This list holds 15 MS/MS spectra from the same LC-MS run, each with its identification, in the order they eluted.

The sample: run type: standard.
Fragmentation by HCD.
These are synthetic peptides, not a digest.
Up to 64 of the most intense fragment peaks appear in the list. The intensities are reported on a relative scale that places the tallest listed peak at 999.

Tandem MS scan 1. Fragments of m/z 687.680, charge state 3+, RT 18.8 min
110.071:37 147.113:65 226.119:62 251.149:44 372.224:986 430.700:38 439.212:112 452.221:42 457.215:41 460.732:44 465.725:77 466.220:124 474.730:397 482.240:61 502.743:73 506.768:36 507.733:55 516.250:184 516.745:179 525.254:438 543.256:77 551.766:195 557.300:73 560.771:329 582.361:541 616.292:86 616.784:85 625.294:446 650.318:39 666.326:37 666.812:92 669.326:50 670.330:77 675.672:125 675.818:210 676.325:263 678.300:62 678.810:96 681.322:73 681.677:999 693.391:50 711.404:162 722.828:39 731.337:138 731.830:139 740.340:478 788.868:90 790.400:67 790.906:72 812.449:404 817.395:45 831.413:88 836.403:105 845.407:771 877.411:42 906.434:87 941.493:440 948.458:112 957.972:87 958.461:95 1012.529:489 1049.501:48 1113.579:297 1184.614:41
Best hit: HKESPPSNATAETEPIPQK (confidence 0.99)
Modified residues: none
Chemical formula: C88H141N25O32
Residues the ladder does not order: H1-S4, P5-N8, P17-Q18
Annotation:
mz,ion
110.071,imm H
147.113,y1
226.119,internal-PQ
372.224,y3
430.700,b8-17^2+
439.212,b8^2+
465.725,b9-18^2+
466.220,b9-17^2+
474.730,b9^2+
482.240,b4
506.768,y9^2+
516.250,b10-18^2+
516.745,b10-17^2+
525.254,b10^2+
551.766,b11-18^2+
560.771,b11^2+
582.361,y5
616.292,b12-18^2+
616.784,b12-17^2+
625.294,b12^2+
666.812,b13-18^2+
675.818,b13^2+
676.325,b13^2+ isotope
681.677,p-18^3+
693.391,y6-18
711.404,y6
731.337,b14-18^2+
731.830,b14-17^2+
740.340,b14^2+
788.868,b15^2+
790.400,y15^2+
790.906,y15^2+ isotope
812.449,y7
836.403,b16-18^2+
845.407,b16^2+
877.411,b8
941.493,y8
948.458,b9
1012.529,y9
1049.501,b10
1113.579,y10
1184.614,y11

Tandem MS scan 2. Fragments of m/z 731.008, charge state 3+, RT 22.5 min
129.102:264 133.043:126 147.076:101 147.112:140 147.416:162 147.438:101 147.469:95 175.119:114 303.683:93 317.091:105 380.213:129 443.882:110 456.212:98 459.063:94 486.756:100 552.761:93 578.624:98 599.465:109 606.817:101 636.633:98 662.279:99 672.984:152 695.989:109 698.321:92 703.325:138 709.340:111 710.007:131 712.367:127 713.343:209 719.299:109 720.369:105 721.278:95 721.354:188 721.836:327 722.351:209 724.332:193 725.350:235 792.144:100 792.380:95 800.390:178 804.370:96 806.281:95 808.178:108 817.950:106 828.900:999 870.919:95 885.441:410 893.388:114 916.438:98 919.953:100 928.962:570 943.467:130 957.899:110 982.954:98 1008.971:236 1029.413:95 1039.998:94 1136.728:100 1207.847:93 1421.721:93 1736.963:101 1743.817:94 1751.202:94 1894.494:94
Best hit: SSC[Carbamidomethyl]SLGC[Carbamidomethyl]NLSQTHSLNNRR (confidence 0.90)
Modified residues: carbamidomethylation on C3 and carbamidomethylation on C7
Chemical formula: C84H143N33O32S2
Residues the ladder does not order: N8-L9, S10-H13, S14-R18
Annotation:
mz,ion
133.043,imm C(cam)
147.076,a2
175.119,y1
317.091,b3-18
380.213,y6^2+
606.817,y10^2+
672.984,y17^3+
720.369,y12^2+
800.390,y13^2+
828.900,y14^2+
885.441,y15^2+
919.953,y16-18^2+
928.962,y16^2+
1421.721,y12-18

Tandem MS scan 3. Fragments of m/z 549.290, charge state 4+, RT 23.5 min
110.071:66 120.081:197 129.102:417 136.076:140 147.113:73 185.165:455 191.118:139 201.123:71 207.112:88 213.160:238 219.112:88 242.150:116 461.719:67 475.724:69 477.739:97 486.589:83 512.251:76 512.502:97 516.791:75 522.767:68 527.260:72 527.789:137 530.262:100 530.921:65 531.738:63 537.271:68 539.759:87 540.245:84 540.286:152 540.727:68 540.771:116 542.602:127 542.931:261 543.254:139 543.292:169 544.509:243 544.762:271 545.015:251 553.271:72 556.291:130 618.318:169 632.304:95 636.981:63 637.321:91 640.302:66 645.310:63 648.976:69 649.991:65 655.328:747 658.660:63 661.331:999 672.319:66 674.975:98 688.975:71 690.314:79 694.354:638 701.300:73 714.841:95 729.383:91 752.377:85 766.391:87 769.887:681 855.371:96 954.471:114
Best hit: IVEWKPGTQANISQSHKDR (confidence 0.90)
Modified residues: none
Chemical formula: C95H152N30O30
Residues the ladder does not order: P6-R19
Annotation:
mz,ion
110.071,imm H
185.165,a2
213.160,b2
543.292,internal-VEWK
556.291,y15^3+
618.318,y16^3+
661.331,y17^3+
694.354,y18^3+
752.377,y6-18
769.887,y14^2+

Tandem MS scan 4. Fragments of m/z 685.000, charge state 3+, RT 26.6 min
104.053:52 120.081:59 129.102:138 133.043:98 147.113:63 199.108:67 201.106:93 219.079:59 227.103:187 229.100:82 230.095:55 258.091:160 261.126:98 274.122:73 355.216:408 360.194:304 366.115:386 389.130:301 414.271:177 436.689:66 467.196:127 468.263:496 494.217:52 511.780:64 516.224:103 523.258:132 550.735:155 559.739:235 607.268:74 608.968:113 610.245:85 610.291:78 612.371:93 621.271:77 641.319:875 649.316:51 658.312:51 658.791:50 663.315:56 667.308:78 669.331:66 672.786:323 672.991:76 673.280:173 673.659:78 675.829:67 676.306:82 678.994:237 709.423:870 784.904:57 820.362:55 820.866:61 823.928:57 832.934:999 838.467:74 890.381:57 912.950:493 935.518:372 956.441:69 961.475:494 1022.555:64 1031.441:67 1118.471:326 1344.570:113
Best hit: MPC[Carbamidomethyl]PSRNTSSPEPPTPGLK (confidence 0.99)
Modified residues: carbamidomethylation on C3
Chemical formula: C86H141N25O29S2
Residues the ladder does not order: P4-S9, P14-T15, P16-L18
Annotation:
mz,ion
104.053,imm M
129.102,y1-18
133.043,imm C(cam)
147.113,y1
199.108,internal-PT
201.106,a2
227.103,internal-PE
229.100,b2
230.095,internal-PC[Carbamidomethyl]-28
258.091,internal-PC[Carbamidomethyl]
355.216,y7^2+
389.130,b3
414.271,y4
468.263,y9^2+
511.780,y10^2+
516.224,b9^2+
550.735,b10-18^2+
559.739,b10^2+
608.968,y17^3+
612.371,y6
641.319,y18^3+
672.786,b12^2+
678.994,p-18^3+
709.423,y7
820.362,b15^2+
820.866,b15^2+ isotope
823.928,y16-18^2+
832.934,y16^2+
838.467,y8
912.950,y17^2+
935.518,y9
961.475,y18^2+
1022.555,y10
1031.441,b9
1118.471,b10
1344.570,b12

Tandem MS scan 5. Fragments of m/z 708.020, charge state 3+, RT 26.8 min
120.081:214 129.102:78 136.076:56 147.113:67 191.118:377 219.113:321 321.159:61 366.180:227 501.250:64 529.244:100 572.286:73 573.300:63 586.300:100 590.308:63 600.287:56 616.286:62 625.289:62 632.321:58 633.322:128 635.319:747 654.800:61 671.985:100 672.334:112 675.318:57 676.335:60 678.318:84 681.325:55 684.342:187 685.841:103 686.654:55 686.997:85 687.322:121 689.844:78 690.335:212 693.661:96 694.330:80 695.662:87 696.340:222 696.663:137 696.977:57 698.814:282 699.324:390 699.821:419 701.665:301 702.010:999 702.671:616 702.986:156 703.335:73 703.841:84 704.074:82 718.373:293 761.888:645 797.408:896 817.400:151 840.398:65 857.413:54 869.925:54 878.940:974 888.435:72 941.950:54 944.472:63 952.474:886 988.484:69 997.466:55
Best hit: AFFYASGLSRHQSVHTGEK (confidence 0.90)
Modified residues: none
Chemical formula: C95H140N28O28
Residues the ladder does not order: G7-L8, S9-E18
Annotation:
mz,ion
120.081,imm F
129.102,y1-18
136.076,imm Y
147.113,y1
191.118,a2
219.113,b2
366.180,b3
501.250,a4
529.244,b4
572.286,a5
586.300,y16^3+
600.287,b5
633.322,y11^2+
635.319,y17^3+
684.342,y18^3+
702.010,p-18^3+
718.373,y13^2+
761.888,y14^2+
797.408,y15^2+
857.413,b8
878.940,y16^2+
952.474,y17^2+

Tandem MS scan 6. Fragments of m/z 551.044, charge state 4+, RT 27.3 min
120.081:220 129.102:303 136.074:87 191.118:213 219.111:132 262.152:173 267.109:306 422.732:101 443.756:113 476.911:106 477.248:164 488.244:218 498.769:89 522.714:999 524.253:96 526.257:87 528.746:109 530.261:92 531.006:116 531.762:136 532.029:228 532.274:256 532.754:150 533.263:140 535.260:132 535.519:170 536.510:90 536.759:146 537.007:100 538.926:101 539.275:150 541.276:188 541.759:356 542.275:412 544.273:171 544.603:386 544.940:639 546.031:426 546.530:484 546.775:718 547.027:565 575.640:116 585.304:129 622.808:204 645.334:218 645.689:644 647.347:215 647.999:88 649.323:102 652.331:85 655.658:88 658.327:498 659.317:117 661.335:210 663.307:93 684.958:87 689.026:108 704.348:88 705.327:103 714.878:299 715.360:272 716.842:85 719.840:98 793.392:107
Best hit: HEPLPAKLALEEEQKPESR (confidence 0.90)
Modified residues: none
Chemical formula: C96H157N27O32
Residues the ladder does not order: H1-E2, P3-L4, P5-A6, L10-K15, P16-E17, S18-R19
Annotation:
mz,ion
262.152,y2
267.109,b2
443.756,b8^2+
476.911,y12^3+
477.248,b4
488.244,y4
575.640,y15^3+
622.808,y10^2+
645.334,b6
645.689,y17^3+
647.347,b17^3+
649.323,y11-18^2+
658.327,y11^2+
714.878,y12^2+

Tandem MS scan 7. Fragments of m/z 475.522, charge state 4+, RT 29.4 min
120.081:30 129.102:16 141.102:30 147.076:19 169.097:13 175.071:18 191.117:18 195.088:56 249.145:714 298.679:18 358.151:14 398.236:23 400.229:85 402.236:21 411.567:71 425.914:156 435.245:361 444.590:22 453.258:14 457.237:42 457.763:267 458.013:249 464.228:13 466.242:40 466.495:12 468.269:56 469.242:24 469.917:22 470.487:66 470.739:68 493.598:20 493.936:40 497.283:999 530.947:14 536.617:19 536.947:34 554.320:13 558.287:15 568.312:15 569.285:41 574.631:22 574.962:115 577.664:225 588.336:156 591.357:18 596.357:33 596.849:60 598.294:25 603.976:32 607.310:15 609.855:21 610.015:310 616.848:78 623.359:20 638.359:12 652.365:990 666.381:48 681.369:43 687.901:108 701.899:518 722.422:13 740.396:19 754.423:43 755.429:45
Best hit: APARLGDARPGLQVPGAPR (confidence 0.90)
Modified residues: none
Chemical formula: C82H139N29O23
Residues the ladder does not order: A3-D7, A8-L12, G16-R19
Annotation:
mz,ion
141.102,a2
169.097,b2
249.145,y5^2+
298.679,y6^2+
398.236,internal-GLQV
400.229,y4
435.245,b13^3+
457.763,y18^4+
458.013,y18^4+ isotope
468.269,b14^3+
497.283,y5
577.664,y17^3+
588.336,b12^2+
596.357,y6
609.855,y12^2+
610.015,y18^3+
652.365,b13^2+
681.369,b7
701.899,b14^2+

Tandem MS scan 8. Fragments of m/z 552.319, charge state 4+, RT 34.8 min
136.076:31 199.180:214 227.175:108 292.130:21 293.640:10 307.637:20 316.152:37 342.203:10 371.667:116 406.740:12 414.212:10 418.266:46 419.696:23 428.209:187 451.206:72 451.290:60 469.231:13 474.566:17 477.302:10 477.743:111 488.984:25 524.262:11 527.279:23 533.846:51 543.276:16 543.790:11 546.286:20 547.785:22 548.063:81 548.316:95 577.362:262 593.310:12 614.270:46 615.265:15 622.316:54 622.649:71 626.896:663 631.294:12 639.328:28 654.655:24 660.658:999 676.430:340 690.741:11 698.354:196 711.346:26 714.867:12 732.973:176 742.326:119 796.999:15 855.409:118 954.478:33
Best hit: HQGQYQLVVSLRPGQLVKR (confidence 0.90)
Modified residues: none
Chemical formula: C98H164N32O26
Residues the ladder does not order: H1-Q4, R12-R19
Annotation:
mz,ion
136.076,imm Y
292.130,internal-QY
307.637,b5^2+
371.667,b6^2+
418.266,y11^3+
419.696,b7-17^2+
428.209,b7^2+
451.206,b4
451.290,y12^3+
469.231,b8-17^2+
477.302,y8^2+
477.743,b8^2+
488.984,y13^3+
527.279,b9^2+
533.846,y9^2+
548.063,p-17^4+
548.316,p-17^4+ isotope
577.362,y10^2+
614.270,b5
626.896,y11^2+
676.430,y12^2+
732.973,y13^2+
742.326,b6
796.999,y14^2+
855.409,b7
954.478,b8

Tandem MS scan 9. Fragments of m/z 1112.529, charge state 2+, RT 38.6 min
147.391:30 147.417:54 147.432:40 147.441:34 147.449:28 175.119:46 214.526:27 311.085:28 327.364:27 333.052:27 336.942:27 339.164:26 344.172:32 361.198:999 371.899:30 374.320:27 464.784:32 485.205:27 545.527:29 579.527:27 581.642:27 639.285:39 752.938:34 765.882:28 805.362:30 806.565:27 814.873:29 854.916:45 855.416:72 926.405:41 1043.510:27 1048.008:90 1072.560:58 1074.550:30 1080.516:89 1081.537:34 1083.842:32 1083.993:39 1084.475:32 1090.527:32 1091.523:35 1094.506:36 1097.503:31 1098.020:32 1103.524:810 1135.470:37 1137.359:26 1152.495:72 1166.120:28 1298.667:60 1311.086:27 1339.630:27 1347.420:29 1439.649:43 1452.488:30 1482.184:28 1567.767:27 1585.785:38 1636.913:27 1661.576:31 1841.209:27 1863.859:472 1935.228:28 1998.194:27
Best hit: EISGERLSSIPEASEYDWR (confidence 0.90)
Modified residues: none
Chemical formula: C96H146N26O35
Residues the ladder does not order: I2-E5, R6-L7, S8-I10, P11-E12, A13-E15, Y16-D17
Annotation:
mz,ion
175.119,y1
344.172,y2-17
361.198,y2
639.285,y4
854.916,y14^2+
855.416,b8-17
926.405,y7
1048.008,y18^2+
1072.560,b10
1103.524,p-18^2+
1135.470,y9-17
1152.495,y9
1298.667,b12
1439.649,y12
1567.767,b15-18
1585.785,b15
1863.859,b17

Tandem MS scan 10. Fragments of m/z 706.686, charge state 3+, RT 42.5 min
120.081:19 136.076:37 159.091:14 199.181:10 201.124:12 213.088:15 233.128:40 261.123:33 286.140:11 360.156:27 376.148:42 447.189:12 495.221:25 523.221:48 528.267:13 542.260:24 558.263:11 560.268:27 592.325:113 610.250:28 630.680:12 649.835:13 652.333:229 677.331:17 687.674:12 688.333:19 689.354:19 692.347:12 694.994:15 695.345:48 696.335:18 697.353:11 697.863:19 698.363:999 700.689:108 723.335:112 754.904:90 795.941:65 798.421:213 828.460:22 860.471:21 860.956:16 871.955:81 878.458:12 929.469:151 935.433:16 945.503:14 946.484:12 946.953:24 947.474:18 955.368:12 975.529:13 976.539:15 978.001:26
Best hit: YPDFSIPDGSC[Carbamidomethyl]PALGRPLR (confidence 0.90)
Modified residues: carbamidomethylation on C11
Chemical formula: C94H144N26O28S
Residues the ladder does not order: G9-R19
Annotation:
mz,ion
120.081,imm F
136.076,imm Y
201.124,internal-SI
213.088,internal-PD
233.128,a2
261.123,b2
360.156,internal-PDF
376.148,b3
447.189,internal-PDFS
495.221,a4
523.221,b4
560.268,internal-PDFSI
592.325,y11^2+
610.250,b5
649.835,y12^2+
652.333,y18^3+
689.354,y13-18^2+
695.345,a6
698.363,y13^2+
700.689,p-18^3+
723.335,b6
754.904,y14^2+
798.421,y15^2+
871.955,y16^2+
929.469,y17^2+
978.001,y18^2+

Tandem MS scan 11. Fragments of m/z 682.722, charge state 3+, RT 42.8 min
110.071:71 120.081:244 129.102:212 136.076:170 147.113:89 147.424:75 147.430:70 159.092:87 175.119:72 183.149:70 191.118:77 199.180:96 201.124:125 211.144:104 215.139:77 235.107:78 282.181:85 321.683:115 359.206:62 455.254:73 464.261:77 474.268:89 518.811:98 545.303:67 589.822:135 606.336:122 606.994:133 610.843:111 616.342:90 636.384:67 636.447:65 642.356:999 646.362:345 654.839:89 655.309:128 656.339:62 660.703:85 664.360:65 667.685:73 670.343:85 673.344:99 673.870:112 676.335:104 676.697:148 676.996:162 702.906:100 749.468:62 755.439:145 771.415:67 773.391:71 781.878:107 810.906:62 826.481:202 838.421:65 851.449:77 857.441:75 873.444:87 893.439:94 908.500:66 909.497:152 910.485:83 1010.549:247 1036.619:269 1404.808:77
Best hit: IPRTPALC[Carbamidomethyl]TPLALPAPTTR (confidence 0.99)
Modified residues: carbamidomethylation on C8
Chemical formula: C91H156N26O25S
Residues the ladder does not order: I1-P2, R3-A6, P10-L11, P16-T18
Annotation:
mz,ion
175.119,y1
183.149,a2
211.144,b2
282.181,internal-PAL
321.683,y6^2+
359.206,y3-18
455.254,b8^2+
474.268,y4
518.811,y10^2+
545.303,y5
610.843,b11^2+
636.384,b6
642.356,y6
646.362,b12^2+
702.906,b13^2+
749.468,b7
755.439,y7
826.481,y8
909.497,b8
1010.549,b9
1036.619,y10
1404.808,b13

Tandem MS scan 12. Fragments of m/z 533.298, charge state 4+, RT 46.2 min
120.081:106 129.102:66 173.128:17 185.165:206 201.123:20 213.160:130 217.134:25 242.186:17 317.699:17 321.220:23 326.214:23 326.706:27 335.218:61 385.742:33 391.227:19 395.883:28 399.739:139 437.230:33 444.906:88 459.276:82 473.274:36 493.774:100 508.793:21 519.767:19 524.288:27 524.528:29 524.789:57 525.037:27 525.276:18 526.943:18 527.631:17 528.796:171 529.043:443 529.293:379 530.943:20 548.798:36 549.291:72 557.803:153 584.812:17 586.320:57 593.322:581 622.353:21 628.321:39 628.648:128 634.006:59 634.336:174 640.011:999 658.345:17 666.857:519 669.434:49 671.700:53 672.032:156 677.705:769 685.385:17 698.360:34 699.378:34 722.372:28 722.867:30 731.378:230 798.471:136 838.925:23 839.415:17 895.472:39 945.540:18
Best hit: VLKLSQEFAQLNHFTLGGK (confidence 0.99)
Modified residues: none
Chemical formula: C98H156N26O27
Residues the ladder does not order: S5-Q6, N12-H13, F14-T15, L16-K19
Annotation:
mz,ion
120.081,imm F
129.102,y1-18
173.128,internal-LS-28
185.165,a2
201.123,internal-LS
213.160,b2
242.186,internal-LK
326.214,b6-18^2+
326.706,b6-17^2+
335.218,b6^2+
391.227,b7-17^2+
395.883,y11^3+
399.739,b7^2+
437.230,y8^2+
444.906,y12^3+
473.274,b8^2+
493.774,y9^2+
508.793,b9^2+
528.796,p-18^4+
529.043,p-17^4+
529.293,p-17^4+ isotope
548.798,y10-18^2+
549.291,y10-17^2+
557.803,y10^2+
584.812,y11-17^2+
586.320,b15^3+
593.322,y11^2+
622.353,y6
640.011,y17^3+
658.345,y12-17^2+
666.857,y12^2+
669.434,b6
677.705,y18^3+
722.372,y13-18^2+
722.867,y13-17^2+
731.378,y13^2+
798.471,b7
838.925,y15^2+
895.472,y16^2+
945.540,b8

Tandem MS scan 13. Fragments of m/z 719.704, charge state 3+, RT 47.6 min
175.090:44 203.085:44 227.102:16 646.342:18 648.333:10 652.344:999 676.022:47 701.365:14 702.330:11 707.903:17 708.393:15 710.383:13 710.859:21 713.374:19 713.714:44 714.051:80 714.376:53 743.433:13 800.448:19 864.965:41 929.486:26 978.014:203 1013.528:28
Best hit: MAPEENAGTELLLQSLERR (confidence 0.90)
Modified residues: none
Chemical formula: C90H153N27O32S
Residues the ladder does not order: N6-A7, G8-R19
Annotation:
mz,ion
175.090,a2
203.085,b2
652.344,y17^3+
676.022,y18^3+
707.903,y12^2+
800.448,y14^2+
864.965,y15^2+
929.486,y16^2+
978.014,y17^2+
1013.528,y18^2+

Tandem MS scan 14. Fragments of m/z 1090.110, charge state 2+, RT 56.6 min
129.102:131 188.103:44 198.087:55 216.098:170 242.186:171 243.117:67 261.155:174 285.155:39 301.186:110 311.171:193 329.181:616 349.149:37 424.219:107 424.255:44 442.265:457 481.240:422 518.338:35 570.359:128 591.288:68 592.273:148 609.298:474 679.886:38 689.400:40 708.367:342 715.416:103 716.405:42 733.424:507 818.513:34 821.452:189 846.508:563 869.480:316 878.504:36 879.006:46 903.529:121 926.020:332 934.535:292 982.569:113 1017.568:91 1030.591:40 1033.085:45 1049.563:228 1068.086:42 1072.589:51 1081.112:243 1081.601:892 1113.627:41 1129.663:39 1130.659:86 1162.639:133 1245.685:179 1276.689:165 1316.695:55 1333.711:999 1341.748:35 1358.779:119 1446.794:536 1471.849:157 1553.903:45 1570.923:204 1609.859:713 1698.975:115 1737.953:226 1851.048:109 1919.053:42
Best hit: NTILKYIGNLDLLVQGYNK (confidence 0.99)
Modified residues: none
Chemical formula: C100H163N25O29
Residues the ladder does not order: N18-K19
Annotation:
mz,ion
129.102,y1-18
188.103,a2
198.087,b2-18
216.098,b2
242.186,internal-LK
261.155,y2
285.155,internal-IGN
301.186,a3
311.171,b3-18
329.181,b3
349.149,internal-QGY
424.219,y3
424.255,b4-18
442.265,b4
481.240,y4
570.359,b5
592.273,y5-17
609.298,y5
679.886,b12^2+
708.367,y6
715.416,b6-18
733.424,b6
818.513,a7
821.452,y7
846.508,b7
869.480,y15^2+
878.504,b16^2+
879.006,b16^2+ isotope
903.529,b8
926.020,y16^2+
934.535,y8
982.569,y17^2+
1017.568,b9
1033.085,y18^2+
1049.563,y9
1081.112,p-18^2+
1081.601,p-17^2+
1113.627,b10-17
1130.659,b10
1162.639,y10
1245.685,b11
1276.689,y11
1316.695,y12-17
1333.711,y12
1341.748,b12-17
1358.779,b12
1446.794,y13
1471.849,b13
1553.903,b14-17
1570.923,b14
1609.859,y14
1698.975,b15
1737.953,y15
1851.048,y16
1919.053,b17

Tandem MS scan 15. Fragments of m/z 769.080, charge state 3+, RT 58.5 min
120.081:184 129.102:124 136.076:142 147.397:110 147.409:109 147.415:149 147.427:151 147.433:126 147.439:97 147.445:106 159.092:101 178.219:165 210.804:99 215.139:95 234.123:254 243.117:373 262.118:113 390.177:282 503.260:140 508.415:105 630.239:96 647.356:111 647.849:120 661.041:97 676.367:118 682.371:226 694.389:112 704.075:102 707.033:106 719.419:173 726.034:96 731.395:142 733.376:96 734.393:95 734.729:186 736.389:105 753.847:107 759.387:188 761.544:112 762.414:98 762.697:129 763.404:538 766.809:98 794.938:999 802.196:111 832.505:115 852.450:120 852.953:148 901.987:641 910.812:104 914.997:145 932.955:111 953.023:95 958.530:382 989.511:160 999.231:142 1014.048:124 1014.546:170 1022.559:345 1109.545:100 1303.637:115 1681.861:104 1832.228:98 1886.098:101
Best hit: NFQIVDPKHQEHLVLQFGR (confidence 0.90)
Modified residues: none
Chemical formula: C105H161N31O28
Residues the ladder does not order: N1-F2, P7-K8, H9-H12, V14-R19
Annotation:
mz,ion
120.081,imm F
234.123,a2
262.118,b2
390.177,b3
503.260,b4
682.371,y11^2+
719.419,y6
763.404,p-17^3+
794.938,y13^2+
832.505,y7
852.450,y14^2+
852.953,y14^2+ isotope
901.987,y15^2+
958.530,y16^2+
1014.048,y17-17^2+
1014.546,y17-17^2+ isotope
1022.559,y17^2+